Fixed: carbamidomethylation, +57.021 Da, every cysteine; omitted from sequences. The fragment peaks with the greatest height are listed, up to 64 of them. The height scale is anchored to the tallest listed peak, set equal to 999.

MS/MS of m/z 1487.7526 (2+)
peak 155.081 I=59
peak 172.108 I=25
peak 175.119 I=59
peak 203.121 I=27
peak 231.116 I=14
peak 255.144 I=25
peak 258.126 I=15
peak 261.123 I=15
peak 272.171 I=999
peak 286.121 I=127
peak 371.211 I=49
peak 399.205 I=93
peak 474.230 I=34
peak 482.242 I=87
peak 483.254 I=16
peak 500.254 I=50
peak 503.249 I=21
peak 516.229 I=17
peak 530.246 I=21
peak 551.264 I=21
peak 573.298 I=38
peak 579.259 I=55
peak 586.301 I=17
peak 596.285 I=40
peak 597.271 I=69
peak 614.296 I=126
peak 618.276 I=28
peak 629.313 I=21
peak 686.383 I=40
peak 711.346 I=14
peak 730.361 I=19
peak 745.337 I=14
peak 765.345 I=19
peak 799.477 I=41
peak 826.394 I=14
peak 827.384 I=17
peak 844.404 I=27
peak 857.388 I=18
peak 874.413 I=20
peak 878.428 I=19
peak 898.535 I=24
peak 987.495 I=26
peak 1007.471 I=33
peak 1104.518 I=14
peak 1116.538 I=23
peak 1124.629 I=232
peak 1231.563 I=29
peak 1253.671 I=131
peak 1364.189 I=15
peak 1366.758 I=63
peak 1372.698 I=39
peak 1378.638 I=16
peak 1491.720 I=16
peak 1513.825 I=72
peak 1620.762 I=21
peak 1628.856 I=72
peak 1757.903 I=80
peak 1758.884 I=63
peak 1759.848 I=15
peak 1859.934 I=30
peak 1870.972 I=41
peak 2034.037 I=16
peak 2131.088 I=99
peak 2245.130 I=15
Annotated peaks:
y1 +R: 175.119
y2 +P: 272.171
y4 +SD: 474.230
y5 +V: 573.298
y6 +L: 686.383
y8 +VL: 898.535
y10 +PE: 1124.629
y11 +E: 1253.671
y12 +I: 1366.758
y13 +F: 1513.825
y14 +D: 1628.856
y15 +E: 1757.903
y16 +L: 1870.972
y17 +Y: 2034.037
y18 +P: 2131.088
y19 +N: 2245.130
y24^2+: 1372.698
b2 +MV: 231.116
b5 +PGM: 516.229
b6 +L: 629.313
b7 +T: 730.361
b8 +N: 844.404
b10 +PY: 1104.518
y2-NH3: 255.144
y24-NH3^2+: 1364.189
b8-H2O: 826.394
b8-NH3: 827.384
a2: 203.121
int(PG): 155.081
int(PY): 261.123
int(PGM): 286.121
int(PGML): 399.205
int(PGMLT): 500.254
int(PYLE): 503.249
int(PGMLTN): 614.296
int(PYLED): 618.276
int(PYLEDF): 765.345
Leading candidate: MVPGMLTNPYLEDFIEPEVLLVSDPR - 99%
Elemental formula: C135H212N30O41S2
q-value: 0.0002
Neutral mass: 2973.491 Da

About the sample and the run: Sample conditions: organism: Metallosphaera javensis and Candidatus Micrarchaeota ARM-1; material: whole cells; treatment: co-culture with symbiont ARM-1. Peptides were produced with trypsin as the protease. For these measurements the instrument was Orbitrap Exploris 480 and fragmentation was done by HCD.